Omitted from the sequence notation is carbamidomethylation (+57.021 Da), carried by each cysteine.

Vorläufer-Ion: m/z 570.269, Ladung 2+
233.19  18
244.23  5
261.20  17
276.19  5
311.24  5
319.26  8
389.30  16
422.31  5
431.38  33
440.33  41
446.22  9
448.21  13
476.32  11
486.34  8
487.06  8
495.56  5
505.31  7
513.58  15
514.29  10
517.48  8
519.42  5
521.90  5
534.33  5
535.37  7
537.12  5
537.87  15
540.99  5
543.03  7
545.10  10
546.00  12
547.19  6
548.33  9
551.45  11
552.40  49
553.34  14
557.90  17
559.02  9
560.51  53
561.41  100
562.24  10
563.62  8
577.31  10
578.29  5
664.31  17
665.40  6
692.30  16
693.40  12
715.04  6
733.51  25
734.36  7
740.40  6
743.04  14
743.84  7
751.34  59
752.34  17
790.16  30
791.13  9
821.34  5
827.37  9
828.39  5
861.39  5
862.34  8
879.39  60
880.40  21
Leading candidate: IFQSSEEGSR
Confidence in the match: 0.99
Modified residues: none | Chemical formula: C47H74N14O19 | Calculated mass: 1138.5255 Da | Explained intensity: 46% | Bonds covered: 6 of 9 | Order taken from the database: I1-F2, G8-R10
Fragment matches:
- 233.19: a2
- 261.20: b2
- 319.26: y3
- 389.30: b3
- 440.33: y8^2
- 448.21: y4
- 476.32: b4
- 561.41: p-H2O^2
- 577.31: y5
- 578.29: y5 13C
- 664.31: y6
- 665.40: y6 13C
- 692.30: b6
- 751.34: y7
- 752.34: y7 13C
- 821.34: b7
- 862.34: y8-NH3
- 879.39: y8
- 880.40: y8 13C

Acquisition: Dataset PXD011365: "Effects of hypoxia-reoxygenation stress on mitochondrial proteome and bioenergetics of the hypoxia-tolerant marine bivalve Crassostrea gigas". This one is from Magallana gigas. Digest: trypsin. Fragments were measured at unit resolution, so match them within 0.5 m/z.